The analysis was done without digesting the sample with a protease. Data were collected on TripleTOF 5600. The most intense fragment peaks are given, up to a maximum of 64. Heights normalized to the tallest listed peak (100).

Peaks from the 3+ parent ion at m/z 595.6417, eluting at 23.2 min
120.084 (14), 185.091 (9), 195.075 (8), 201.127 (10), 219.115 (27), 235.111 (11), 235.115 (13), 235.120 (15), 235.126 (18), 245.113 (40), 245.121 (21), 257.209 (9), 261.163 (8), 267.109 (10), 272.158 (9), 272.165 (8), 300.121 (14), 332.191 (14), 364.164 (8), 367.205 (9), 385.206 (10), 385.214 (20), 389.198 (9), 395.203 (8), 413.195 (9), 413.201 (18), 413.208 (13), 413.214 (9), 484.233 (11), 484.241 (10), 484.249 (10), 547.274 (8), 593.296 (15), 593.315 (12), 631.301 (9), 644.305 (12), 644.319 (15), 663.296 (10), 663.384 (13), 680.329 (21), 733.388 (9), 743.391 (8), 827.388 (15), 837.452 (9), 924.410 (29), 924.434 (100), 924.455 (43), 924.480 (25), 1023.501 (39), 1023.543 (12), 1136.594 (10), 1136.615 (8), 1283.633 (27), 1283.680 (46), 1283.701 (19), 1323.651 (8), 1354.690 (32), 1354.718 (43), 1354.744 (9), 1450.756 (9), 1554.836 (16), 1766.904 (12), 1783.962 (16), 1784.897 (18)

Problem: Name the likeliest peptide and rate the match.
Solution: ETSLAFIVPHETKSPE - confident

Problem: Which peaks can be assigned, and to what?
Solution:
245.113: y2
827.388: y7
924.434: y8
1023.501: y9
1136.594: y10
1283.680: y11
1354.690: y12
1554.836: y14
1450.756: y13-NH3
300.121: b3-H2O
413.201: b4-H2O
484.241: b5-H2O
631.301: b6-H2O
1784.897: prec
272.158: SLA internal
332.191: LAF internal
364.164: PHE internal
593.296: PHETK internal
680.329: PHETKS internal

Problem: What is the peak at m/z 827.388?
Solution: mz=827.388; ion=y7; description=the last 7 residues (HETKSPE), charge 1+